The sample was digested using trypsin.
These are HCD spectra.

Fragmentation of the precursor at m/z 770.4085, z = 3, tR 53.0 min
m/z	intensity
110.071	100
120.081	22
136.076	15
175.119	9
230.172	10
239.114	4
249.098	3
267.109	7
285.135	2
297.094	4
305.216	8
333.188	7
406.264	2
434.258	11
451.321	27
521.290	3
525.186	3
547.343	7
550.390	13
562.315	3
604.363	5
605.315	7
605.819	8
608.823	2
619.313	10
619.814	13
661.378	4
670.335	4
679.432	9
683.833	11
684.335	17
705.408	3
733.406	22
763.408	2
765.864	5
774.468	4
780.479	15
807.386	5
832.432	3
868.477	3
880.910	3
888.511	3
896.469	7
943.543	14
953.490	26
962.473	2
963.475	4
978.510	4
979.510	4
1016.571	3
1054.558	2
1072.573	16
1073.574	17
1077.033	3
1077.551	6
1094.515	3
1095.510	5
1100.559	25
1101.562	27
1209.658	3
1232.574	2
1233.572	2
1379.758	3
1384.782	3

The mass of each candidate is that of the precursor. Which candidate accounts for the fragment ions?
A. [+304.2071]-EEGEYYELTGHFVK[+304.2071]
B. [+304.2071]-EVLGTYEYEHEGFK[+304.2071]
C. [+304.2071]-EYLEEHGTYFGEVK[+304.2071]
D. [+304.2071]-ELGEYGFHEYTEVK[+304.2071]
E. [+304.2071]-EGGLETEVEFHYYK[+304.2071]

Option D: [+304.2071]-ELGEYGFHEYTEVK[+304.2071]. Matches (b and y ions) = 3 for A, 2 for B, 4 for C, 14 for D and 3 for E.

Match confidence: high
Ions assigned: {"y1": 451.321, "y2": 550.390, "y3": 679.432, "y4": 780.479, "y5": 943.543, "b1": 434.258, "b2": 547.343, "b3": 604.363, "b4": 733.406, "b5": 896.469, "b6": 953.490, "b7": 1100.559, "b8^2": 619.313, "b9^2": 683.833, "a1": 406.264, "a4": 705.408, "a5": 868.477, "int HE-CO": 239.114, "int HE-H2O": 249.098, "int HE": 267.109, "int FH": 285.135, "H immonium": 110.071, "F immonium": 120.081, "Y immonium": 136.076, "tag ion": 305.216, "b8^2 isotope": 619.814, "b9^2 isotope": 684.335, "b7 isotope": 1101.562}